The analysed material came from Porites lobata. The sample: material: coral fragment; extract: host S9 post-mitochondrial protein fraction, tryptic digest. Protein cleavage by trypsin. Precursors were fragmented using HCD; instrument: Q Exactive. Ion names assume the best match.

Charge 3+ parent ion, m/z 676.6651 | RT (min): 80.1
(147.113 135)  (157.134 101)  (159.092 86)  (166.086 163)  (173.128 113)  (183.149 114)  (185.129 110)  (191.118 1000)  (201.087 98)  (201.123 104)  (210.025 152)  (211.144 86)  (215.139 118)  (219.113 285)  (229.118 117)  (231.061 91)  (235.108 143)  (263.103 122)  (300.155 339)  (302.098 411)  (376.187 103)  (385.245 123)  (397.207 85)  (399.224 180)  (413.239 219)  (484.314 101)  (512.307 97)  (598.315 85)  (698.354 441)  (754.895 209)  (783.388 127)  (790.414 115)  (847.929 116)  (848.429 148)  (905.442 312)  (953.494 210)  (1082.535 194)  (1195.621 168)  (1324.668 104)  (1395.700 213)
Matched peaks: -
Peptide candidates: no confident match